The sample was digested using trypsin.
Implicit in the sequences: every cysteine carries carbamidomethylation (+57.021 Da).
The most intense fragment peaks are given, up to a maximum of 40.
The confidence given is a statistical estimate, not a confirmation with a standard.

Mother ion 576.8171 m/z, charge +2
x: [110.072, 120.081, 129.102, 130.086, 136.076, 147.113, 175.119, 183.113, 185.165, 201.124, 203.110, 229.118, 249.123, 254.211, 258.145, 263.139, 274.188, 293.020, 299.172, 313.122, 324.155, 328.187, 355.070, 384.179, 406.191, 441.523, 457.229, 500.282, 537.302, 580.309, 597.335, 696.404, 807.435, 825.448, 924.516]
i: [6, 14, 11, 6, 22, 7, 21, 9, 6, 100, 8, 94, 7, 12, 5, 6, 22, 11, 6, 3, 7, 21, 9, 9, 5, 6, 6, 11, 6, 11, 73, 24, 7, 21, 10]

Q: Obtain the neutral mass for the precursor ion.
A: Evaluating 2 × (m/z − 1.00728) gives 1151.620 Da.

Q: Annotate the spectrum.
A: 175.12 y1 +R | 274.19 y2 +V | 500.28 y4 +PE | 597.34 y5 +P | 299.17 y5^2+ | 696.40 y6 +V | 825.45 y7 +E | 924.52 y8 +V | 229.12 b2 +DL | 328.19 b3 +V | 457.23 b4 +E | 580.31 y5-NH3 | 807.44 y7-H2O | 201.12 a2 | 324.16 int. PPE

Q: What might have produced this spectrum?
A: DLVEVPPEVR (confident)

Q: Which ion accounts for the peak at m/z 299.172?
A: The ion observed at m/z 299.172 is y5^2+. It represents the last 5 residues (PPEVR), charge 2+.

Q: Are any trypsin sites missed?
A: There are none.